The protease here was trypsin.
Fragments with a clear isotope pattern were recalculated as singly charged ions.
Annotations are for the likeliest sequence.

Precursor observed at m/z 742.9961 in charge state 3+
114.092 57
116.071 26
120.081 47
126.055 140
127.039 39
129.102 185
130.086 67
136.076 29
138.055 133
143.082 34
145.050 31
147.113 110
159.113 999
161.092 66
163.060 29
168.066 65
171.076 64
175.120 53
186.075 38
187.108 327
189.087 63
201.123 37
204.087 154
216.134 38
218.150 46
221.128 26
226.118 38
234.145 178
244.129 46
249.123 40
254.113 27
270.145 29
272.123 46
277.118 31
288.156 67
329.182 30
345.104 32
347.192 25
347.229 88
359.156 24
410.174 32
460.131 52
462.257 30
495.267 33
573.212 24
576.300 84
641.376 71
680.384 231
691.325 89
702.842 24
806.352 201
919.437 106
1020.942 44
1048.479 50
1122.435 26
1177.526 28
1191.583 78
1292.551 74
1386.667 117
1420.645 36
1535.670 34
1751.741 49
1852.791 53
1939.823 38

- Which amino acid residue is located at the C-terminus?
  Lysine, i.e. K.

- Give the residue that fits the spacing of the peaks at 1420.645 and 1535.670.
  A gap of 115.025 fits aspartate (D), residue mass 115.027.

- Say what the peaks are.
  159.113 = a2; 187.108 = b2; 806.352 = y7; 129.102 = y1-H2O; 234.145 = y2; 147.113 = y1; 919.437 = y8; 691.325 = y6; 347.229 = y3; 576.300 = y5; 1292.551 = y11; 288.156 = b3; 130.086 = y1-NH3; 161.092 = internal TS-CO; 171.076 = internal TS-H2O; 189.087 = internal TS; 1852.791 = y16; 460.131 = internal DDND; 1048.479 = y9; 1751.741 = y15; 244.129 = internal DK; 1020.942 = y18^2; 1939.823 = y17; 216.134 = y2-H2O; 201.123 = internal VT; 1420.645 = y12; 1535.670 = y13; 345.104 = internal DDN; 462.257 = y4; 270.145 = b3-H2O; 1177.526 = y10; 359.156 = internal DDK

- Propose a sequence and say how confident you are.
  SVTSTTDDKDEEIDDNDLSK
Est. probability: 0.99